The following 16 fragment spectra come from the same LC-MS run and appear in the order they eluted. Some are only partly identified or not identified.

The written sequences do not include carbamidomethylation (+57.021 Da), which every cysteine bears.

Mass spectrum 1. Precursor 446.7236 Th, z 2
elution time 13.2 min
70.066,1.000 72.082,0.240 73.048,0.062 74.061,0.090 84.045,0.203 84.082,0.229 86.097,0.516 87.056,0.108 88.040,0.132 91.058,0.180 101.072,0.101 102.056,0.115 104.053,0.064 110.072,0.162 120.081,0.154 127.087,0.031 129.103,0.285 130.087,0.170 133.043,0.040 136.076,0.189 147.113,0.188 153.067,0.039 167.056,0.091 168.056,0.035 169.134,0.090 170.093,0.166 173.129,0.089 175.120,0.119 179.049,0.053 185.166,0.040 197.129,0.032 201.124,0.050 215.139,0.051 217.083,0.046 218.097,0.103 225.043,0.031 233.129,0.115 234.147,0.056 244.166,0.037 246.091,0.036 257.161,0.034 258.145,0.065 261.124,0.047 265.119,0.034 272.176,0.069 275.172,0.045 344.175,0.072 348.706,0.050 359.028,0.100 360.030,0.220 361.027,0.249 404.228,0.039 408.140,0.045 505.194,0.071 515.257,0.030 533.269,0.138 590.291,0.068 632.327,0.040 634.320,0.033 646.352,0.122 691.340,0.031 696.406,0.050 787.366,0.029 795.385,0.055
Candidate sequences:
1. PYEDIQK, probability 85%
Formula: C40H61N9O14; Calculated mass: 891.4338 Da; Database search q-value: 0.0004
Assignments: immonium P 70.066; immonium E-18 84.045; immonium K-17 84.082; immonium L/I 86.097; immonium D 88.040; immonium Q 101.072; immonium E 102.056; y1-18 129.103; y1-17 130.087; immonium Y 136.076; y1 147.113; a2 233.129; y2-18 257.161; y2-17 258.145; b2 261.124; y2 275.172; int. YED 408.140; b4 505.194; y5 632.327; y6 795.385

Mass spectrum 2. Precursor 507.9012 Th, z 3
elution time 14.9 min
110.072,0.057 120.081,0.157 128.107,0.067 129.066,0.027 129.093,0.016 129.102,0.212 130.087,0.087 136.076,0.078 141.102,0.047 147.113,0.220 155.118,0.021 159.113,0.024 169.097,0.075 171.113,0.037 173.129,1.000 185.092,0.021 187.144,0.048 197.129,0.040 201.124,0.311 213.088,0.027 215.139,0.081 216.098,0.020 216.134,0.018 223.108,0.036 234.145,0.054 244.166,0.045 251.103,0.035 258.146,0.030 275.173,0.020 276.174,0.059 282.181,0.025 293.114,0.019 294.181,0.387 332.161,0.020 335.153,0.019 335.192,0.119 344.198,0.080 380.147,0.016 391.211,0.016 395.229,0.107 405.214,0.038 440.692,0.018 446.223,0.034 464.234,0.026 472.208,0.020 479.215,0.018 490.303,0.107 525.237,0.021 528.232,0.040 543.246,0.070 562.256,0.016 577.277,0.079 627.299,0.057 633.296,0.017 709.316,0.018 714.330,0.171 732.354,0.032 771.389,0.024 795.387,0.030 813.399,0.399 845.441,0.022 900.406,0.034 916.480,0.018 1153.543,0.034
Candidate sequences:
1. PPNESPSNGVAHCR, probability 65%
2. RSTSSSSDTMSTFK, probability 5%
Assignments, assuming the first: immonium H 110.072; y2 335.153; y3 472.208; b5 525.237; y4 543.246; b7 709.316; y8 900.406

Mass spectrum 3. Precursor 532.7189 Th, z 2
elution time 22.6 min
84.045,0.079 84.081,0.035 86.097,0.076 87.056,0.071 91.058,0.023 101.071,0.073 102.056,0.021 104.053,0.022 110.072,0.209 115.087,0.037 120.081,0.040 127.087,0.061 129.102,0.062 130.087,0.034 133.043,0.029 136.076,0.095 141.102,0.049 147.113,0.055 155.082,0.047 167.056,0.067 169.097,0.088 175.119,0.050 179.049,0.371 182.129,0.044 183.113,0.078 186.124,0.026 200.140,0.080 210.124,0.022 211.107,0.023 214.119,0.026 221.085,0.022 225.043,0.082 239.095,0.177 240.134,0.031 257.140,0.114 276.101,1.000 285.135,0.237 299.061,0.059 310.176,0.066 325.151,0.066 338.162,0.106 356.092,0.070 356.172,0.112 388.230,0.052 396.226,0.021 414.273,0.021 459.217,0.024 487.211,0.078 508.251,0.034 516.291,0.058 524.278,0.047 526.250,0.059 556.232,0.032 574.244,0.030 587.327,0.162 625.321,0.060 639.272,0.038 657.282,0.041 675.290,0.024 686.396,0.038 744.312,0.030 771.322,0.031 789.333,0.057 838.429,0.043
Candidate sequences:
1. HFAMSTNPC, probability 99%
Formula: C44H65N13O14S2; Calculated mass: 1063.4215 Da; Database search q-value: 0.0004
Assignments: immonium N 87.056; immonium M 104.053; immonium H 110.072; immonium F 120.081; immonium C(cam) 133.043; y1 179.049; a2 257.140; y2 276.101; b2 285.135; b3-18 338.162; b3 356.172; a4 459.217; b4 487.211; b5-18 556.232; b5 574.244; b6-18 657.282; b6 675.290; b7-18 771.322; b7 789.333

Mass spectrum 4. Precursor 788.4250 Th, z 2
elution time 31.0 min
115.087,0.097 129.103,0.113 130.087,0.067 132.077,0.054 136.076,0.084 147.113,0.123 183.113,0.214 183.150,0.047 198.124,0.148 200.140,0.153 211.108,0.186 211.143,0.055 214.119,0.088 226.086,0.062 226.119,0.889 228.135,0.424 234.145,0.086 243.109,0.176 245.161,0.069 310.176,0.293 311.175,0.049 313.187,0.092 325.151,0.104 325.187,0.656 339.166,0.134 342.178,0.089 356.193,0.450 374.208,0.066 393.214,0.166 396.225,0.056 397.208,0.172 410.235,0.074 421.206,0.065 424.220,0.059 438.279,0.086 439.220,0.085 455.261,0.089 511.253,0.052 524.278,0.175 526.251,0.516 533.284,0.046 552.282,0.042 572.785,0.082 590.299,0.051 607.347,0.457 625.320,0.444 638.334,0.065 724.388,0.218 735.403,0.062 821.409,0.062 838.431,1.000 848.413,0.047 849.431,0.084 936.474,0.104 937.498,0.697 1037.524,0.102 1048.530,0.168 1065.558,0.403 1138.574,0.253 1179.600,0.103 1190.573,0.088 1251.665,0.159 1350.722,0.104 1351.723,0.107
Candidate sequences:
1. PQVITTSNGAPIYSK, probability 99%
Formula: C70H114N18O23; Calculated mass: 1574.8304 Da; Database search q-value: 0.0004
Assignments: y1-18 129.103; y1-17 130.087; immonium Y 136.076; y1 147.113; a2 198.124; b2 226.119; y2 234.145; int. NGA 243.109; b3 325.187; int. PIY 374.208; y3 397.208; y5 607.347; y7 735.403; y9 936.474; y10 1037.524; y11 1138.574; y12 1251.665; y13 1350.722; y13+i 1351.723

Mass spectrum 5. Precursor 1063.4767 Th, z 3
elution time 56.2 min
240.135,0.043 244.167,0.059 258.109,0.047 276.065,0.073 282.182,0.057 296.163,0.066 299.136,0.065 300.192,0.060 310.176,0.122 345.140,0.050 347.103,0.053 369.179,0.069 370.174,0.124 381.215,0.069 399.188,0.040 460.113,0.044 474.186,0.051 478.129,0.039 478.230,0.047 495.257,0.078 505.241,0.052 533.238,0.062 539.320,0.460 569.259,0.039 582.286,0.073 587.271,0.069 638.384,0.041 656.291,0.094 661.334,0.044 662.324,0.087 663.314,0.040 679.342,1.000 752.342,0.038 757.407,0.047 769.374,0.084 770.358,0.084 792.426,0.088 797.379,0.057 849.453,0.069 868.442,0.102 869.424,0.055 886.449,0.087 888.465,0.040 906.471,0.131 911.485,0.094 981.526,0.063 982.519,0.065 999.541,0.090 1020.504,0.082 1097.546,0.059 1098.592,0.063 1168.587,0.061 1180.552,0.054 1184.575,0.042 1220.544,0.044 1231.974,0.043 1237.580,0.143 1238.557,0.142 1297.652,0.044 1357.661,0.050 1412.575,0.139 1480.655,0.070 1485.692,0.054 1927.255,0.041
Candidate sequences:
1. LVSLSEQELVDCDSMDQGCNGGLPSNAYK as its M+2 isotope, probability 99%
Formula: C130H208N36O51S3; Calculated mass: 3185.3951 Da; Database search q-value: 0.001
Assignments: int. EQ 258.109; int. DC 276.065; b3-18 282.182; int. PSN 299.136; b3 300.192; y2 310.176; int. SEQ 345.140; int. PSNA 370.174; y3 381.215; int. SEQE 474.186; y4-17 478.230; y4 495.257; int. PSNAY 533.238; y5 582.286; y6-18 661.334; y6-17 662.324; y6 679.342; b7 757.407; y7 792.426; y8 849.453; b8-18 868.442; b8-17 869.424; b8 886.449; y9-18 888.465; y9 906.471; b9-18 981.526; b9-17 982.519; b9 999.541; y10 1020.504; b10 1098.592; y11 1180.552; y12-17 1220.544; y12 1237.580; y14 1480.655

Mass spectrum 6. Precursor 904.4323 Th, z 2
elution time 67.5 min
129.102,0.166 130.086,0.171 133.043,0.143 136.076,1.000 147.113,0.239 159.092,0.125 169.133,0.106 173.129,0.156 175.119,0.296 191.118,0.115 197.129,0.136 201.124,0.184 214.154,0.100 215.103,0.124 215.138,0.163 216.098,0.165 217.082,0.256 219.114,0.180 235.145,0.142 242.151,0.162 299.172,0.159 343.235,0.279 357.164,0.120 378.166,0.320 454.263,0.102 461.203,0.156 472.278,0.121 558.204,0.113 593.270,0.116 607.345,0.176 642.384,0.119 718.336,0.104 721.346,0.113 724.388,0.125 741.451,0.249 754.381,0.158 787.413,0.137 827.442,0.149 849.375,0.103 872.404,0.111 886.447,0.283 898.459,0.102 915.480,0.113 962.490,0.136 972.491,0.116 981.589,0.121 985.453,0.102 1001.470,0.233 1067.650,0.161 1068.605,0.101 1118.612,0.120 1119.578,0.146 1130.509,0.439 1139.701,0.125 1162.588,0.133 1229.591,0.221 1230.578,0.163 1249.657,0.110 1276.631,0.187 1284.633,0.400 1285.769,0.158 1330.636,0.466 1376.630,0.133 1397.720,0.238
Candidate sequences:
1. VDYVTVEDYGSSIFGR as its M+1 isotope, probability 99%
Formula: C81H119N19O28; Calculated mass: 1805.8472 Da; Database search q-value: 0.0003
Assignments: immonium Y 136.076; y1 175.119; b2 215.103; b3 378.166; y8 886.447; y9 1001.470; y10 1130.509; y11 1229.591; y12 1330.636

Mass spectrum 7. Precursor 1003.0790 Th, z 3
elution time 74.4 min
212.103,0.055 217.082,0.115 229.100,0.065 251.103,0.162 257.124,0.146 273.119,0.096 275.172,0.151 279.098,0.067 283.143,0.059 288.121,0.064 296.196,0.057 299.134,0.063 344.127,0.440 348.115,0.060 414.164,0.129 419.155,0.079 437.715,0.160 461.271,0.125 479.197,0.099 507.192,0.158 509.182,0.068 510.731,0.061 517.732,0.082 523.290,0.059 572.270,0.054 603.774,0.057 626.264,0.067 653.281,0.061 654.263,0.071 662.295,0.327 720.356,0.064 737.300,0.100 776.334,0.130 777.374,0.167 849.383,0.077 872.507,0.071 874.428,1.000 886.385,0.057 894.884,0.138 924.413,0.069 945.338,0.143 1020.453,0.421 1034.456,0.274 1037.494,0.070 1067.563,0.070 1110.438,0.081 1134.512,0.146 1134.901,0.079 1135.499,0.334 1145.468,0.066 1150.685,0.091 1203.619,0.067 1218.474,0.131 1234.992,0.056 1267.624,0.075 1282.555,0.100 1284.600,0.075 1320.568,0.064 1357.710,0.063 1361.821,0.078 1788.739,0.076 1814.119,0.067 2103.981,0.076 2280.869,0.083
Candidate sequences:
1. DYSACSNFCIPMDYFTCPGGSDSVAGK as its M+1 isotope, probability 90%
Formula: C127H184N32O45S4; Calculated mass: 3005.1976 Da; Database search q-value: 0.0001
Assignments: int. PGG 212.103; int. PM 229.100; a2 251.103; y3 275.172; b2 279.098; int. PGGS 299.134; int. PMD 344.127; b3-18 348.115; int. PGGSD 414.164; b4-18 419.155; y10^2 437.715; y5 461.271; int. PMDY 507.192; int. CSNF 509.182; y11^2 517.732; int. PMDYF 654.263; y8 720.356; y9 777.374; y10 874.428; y17^2 894.884; b8 945.338; y11 1034.456; y12 1135.499; b10 1218.474; y13 1282.555; y17 1788.739

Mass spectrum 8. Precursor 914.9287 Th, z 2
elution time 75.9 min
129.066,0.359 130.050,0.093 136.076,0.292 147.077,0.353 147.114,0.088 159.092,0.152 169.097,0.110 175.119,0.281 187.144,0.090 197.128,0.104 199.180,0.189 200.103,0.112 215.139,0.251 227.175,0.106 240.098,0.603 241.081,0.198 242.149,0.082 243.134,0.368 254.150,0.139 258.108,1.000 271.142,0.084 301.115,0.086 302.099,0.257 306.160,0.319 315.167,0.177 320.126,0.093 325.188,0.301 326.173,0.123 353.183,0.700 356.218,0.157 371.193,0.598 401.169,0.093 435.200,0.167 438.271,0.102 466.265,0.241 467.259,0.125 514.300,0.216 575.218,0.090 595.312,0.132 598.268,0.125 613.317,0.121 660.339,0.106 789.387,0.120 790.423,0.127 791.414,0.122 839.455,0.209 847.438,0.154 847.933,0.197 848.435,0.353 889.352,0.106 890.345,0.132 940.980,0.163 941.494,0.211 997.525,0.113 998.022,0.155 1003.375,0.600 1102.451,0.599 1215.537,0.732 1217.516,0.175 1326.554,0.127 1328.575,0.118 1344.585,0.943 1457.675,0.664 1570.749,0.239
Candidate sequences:
1. EQIIELVNCMYEMR as its M+1 isotope, probability 99%
Formula: C77H126N20O25S3; Calculated mass: 1826.8365 Da; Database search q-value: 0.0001
Assignments: immonium Y 136.076; y1 175.119; int. II-28 199.180; int. IE-28 215.139; int. II 227.175; b2-18 240.098; b2-17 241.081; int. QI 242.149; int. IE 243.134; b2 258.108; y2 306.160; b3-18 353.183; int. IIE 356.218; b3 371.193; y3 435.200; b4-18 466.265; b4-17 467.259; b5-18 595.312; y4 598.268; b5 613.317; y6 889.352; y7 1003.375; y8 1102.451; y9 1215.537; y10-18 1326.554; y10 1344.585; y11 1457.675; y12 1570.749

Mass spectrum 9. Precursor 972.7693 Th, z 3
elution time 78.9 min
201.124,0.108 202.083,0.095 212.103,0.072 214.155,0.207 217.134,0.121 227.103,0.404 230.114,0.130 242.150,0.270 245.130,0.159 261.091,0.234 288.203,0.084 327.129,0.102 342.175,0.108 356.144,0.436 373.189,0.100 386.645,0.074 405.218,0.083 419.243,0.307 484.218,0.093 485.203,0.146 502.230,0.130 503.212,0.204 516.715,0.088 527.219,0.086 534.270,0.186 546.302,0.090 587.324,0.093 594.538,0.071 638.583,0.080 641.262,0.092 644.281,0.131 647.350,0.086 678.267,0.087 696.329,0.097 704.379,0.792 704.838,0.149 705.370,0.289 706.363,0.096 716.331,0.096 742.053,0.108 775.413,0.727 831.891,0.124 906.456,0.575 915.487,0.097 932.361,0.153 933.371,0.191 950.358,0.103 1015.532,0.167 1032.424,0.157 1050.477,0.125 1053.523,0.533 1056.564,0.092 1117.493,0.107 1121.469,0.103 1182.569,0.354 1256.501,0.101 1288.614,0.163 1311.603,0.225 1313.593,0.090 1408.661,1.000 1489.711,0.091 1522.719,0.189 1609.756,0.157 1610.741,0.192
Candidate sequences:
1. QLMECSSNVANASNPEEFMAGLDMLR as its M+2 isotope, probability 95%
Formula: C119H192N34O43S4; Calculated mass: 2913.2765 Da; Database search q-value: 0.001
Assignments: int. SN 202.083; int. NP 212.103; a2 214.155; int. PE 227.103; b2 242.150; int. LM 245.130; int. ME 261.091; y2 288.203; int. PEE 356.144; b3 373.189; y3 419.243; b4-18 484.218; b4-17 485.203; b4 502.230; int. PEEF 503.212; y4 534.270; y5 647.350; y12-17^2 696.329; y6 704.379; y12^2 704.838; y7 775.413; y15-18^2 831.891; y8 906.456; b8-18 932.361; b8-18+i 933.371; b8 950.358; b9-17 1032.424; y9 1053.523; y10 1182.569; y11 1311.603; y12 1408.661; y13 1522.719; y14 1609.756

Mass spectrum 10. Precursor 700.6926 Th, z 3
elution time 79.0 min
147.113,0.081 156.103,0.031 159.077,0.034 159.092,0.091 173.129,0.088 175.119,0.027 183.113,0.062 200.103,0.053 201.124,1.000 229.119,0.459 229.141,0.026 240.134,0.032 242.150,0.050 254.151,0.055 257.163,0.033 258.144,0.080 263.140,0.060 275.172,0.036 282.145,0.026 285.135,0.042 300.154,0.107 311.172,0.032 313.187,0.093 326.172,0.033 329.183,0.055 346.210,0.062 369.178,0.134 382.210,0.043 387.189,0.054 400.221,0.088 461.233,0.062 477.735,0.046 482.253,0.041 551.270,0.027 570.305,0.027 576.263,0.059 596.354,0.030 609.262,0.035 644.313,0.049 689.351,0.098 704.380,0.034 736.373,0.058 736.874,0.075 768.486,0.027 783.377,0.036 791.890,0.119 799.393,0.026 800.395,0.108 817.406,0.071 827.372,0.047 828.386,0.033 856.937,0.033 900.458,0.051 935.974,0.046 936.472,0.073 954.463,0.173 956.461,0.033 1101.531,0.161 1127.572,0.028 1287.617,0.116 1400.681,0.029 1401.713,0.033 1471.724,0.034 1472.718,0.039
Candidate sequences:
1. DLASIQALWFHQIDDAQK as its M+1 isotope, probability 99%
Formula: C95H143N25O29; Calculated mass: 2098.0484 Da; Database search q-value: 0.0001
Assignments: y1 147.113; int. AS 159.077; immonium W 159.092; int. QA 200.103; a2 201.124; b2 229.119; int. IQ 242.150; y2-18 257.163; y2-17 258.144; y2 275.172; b3-18 282.145; int. FH 285.135; b3 300.154; int. IQA 313.187; y3-17 329.183; y3 346.210; b4-18 369.178; b4 387.189; int. ASIQ 400.221; y4 461.233; y8^2 477.735; b5-18 482.253; y9^2 551.270; y5 576.263; y10^2 644.313; y6 689.351; y12^2 736.373; y12^2+i 736.874; y13-17^2 791.890; y7-18 799.393; y13^2 800.395; y7 817.406; y14^2 856.937; y15^2 900.458; y16^2 935.974; y16^2+i 936.472; y8 954.463; y9 1101.531; b10-18 1127.572; y10 1287.617; y11 1400.681; y12 1471.724; y12+i 1472.718

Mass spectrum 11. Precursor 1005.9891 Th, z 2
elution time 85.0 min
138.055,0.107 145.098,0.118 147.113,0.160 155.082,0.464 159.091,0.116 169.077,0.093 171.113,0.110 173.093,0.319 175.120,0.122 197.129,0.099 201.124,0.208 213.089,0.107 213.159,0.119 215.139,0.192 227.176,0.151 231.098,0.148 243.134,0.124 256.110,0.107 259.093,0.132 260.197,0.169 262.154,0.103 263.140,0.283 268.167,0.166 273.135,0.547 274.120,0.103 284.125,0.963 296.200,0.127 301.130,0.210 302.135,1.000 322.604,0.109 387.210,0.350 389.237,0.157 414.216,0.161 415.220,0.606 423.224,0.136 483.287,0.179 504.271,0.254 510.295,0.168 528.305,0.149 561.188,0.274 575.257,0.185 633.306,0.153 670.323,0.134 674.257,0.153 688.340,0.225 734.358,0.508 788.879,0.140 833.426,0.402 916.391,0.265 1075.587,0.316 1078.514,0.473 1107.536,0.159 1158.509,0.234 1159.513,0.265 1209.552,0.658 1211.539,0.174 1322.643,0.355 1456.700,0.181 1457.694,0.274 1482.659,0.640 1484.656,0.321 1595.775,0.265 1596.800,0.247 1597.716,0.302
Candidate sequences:
1. ATEILCLMNMVTEDELK as its M+1 isotope, probability 99%
Formula: C84H144N20O30S3; Calculated mass: 2008.9519 Da; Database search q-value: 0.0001
Assignments: a2 145.098; y1 147.113; b2-18 155.082; b2 173.093; int. VT 201.124; int. TE-18 213.089; int. EI-28 215.139; int. IL 227.176; int. TE 231.098; int. EI 243.134; y2 260.197; int. LC 274.120; b3-18 284.125; b3 302.135; y3 389.237; b4 415.220; y4 504.271; b5-18 510.295; b5 528.305; y5 633.306; b6-18 670.323; b6 688.340; y6 734.358; y7 833.426; y9 1078.514; b10-18 1159.513; y10 1209.552; y11 1322.643; y12 1482.659; y13 1595.775

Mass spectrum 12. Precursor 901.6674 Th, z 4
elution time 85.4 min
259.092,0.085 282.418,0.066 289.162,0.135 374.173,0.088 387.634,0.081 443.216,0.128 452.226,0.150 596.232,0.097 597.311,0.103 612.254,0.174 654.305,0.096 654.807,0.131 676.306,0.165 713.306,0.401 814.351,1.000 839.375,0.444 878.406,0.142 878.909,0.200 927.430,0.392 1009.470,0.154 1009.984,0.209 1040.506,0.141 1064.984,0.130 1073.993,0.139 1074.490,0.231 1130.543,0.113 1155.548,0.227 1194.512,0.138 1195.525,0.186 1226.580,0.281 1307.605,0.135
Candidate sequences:
1. FVEHYYPGSNLQTFFESCGIADLITTCYGGR as its M+1 isotope, probability 90%
Formula: C162H232N40O50S2; Calculated mass: 3601.6282 Da; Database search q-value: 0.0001
Assignments: y3 289.162; y4 452.226; y5 612.254; b11^2 654.305; b11^2+i 654.807; b5 676.306; y6 713.306; y7 814.351; b6 839.375; y8 927.430; y9 1040.506; y10 1155.548; b10 1194.512; b10+i 1195.525; y11 1226.580; b11 1307.605

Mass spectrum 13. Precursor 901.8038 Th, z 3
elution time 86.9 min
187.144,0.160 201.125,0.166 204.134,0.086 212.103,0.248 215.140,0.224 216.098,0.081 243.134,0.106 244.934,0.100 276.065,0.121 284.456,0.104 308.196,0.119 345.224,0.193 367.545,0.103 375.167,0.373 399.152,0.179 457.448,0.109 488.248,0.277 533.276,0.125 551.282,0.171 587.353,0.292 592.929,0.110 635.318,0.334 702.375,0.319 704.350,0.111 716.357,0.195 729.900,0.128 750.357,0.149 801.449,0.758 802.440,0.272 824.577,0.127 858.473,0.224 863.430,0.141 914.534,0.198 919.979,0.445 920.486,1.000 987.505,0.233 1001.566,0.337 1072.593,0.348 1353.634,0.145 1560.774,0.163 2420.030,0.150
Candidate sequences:
1. DLPNYLFPPINESEASIVDIEAVR as its M+2 isotope, probability 90%
Formula: C122H189N29O40; Calculated mass: 2700.3647 Da; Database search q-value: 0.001
Assignments: a2 201.125; int. PPI 308.196; y3 345.224; int. PNY 375.167; int. LPNY 488.248; int. PPINE 551.282; y5 587.353; int. PNYLF 635.318; y6 702.375; b6 716.357; y7 801.449; b7 863.430; y8 914.534; y17^2 919.979; y17^2+i 920.486; y9 1001.566; y10 1072.593

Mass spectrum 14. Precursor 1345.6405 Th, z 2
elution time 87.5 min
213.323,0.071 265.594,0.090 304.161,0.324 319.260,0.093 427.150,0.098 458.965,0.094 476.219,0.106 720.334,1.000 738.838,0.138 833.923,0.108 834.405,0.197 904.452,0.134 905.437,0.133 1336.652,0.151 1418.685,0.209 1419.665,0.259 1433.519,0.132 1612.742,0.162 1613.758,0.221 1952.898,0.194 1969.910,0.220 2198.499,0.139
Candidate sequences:
1. EAEDLLEYLGHGGDWVAIPFGDER as its M+2 isotope, probability 90%
Formula: C121H174N30O40; Calculated mass: 2687.2504 Da; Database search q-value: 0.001
Assignments: y2 304.161; b4-18 427.150; y4 476.219; y6 720.334; y8 904.452; y13 1418.685; y15 1612.742; y15+i 1613.758

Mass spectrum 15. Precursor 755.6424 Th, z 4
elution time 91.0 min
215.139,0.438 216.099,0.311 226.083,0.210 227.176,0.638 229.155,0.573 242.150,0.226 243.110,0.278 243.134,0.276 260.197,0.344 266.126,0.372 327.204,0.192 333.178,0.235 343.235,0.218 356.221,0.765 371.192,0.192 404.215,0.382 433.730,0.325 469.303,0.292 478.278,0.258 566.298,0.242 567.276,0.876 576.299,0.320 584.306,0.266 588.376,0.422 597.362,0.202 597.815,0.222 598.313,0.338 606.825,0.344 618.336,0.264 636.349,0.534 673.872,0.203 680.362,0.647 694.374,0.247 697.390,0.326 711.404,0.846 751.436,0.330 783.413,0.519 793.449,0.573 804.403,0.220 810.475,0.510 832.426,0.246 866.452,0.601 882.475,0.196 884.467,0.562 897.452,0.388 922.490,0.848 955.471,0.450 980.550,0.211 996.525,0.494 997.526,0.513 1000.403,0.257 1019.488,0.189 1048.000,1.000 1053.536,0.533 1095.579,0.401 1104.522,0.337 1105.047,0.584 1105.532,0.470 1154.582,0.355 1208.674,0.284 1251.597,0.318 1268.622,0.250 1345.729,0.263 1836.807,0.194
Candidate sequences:
1. LIEIQNVLGEDMDTTHLVNMYTNLLK as its M+2 isotope, probability 99%
Formula: C132H217N33O43S2; Calculated mass: 3016.5249 Da; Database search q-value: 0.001
Assignments: b2 227.176; y2 260.197; int. NVL 327.204; b3 356.221; int. EIQ 371.192; b4 469.303; y5 588.376; b5 597.362; b6-17 694.374; b6 711.404; y6 751.436; b7-17 793.449; b7 810.475; y7 882.475; y15^2 897.452; y8 996.525; y8+i 997.526; y17^2 1019.488; y18^2 1048.000; y9 1095.579; y10 1208.674; y11 1345.729

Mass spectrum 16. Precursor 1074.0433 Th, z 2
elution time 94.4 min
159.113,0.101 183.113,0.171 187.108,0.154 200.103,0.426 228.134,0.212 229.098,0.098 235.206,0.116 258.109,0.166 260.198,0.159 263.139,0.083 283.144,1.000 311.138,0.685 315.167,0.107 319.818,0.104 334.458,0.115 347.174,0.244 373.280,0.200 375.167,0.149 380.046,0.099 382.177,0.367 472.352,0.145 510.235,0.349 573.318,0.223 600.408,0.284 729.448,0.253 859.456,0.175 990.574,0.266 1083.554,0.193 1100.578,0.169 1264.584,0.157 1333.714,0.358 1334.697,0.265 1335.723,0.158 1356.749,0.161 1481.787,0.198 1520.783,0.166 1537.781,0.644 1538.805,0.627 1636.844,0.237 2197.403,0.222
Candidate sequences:
1. YFAQVGFSQQ(+0.98)NFEQVILK, probability 50%
2. YFAQVGFSQ(+0.98)QNFEQVILK, probability 35%
3. YFAQVGFSQQN(+0.98)FEQVILK, probability 5%
Assignments, assuming the first: int. AQ 200.103; int. QV 228.134; int. QQ(+0.98) 258.109; y2 260.198; a2 283.144; b2 311.138; int. FAQ 347.174; y3 373.280; b3 382.177; y4 472.352; b4 510.235; y5 600.408; y6 729.448; y8 990.574; y11 1334.697; y12 1481.787; y13-18 1520.783; y13 1538.805

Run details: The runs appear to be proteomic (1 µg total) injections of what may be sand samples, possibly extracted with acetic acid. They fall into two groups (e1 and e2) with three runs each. Proteolysis was carried out with trypsin. How were the ions fragmented? By HCD.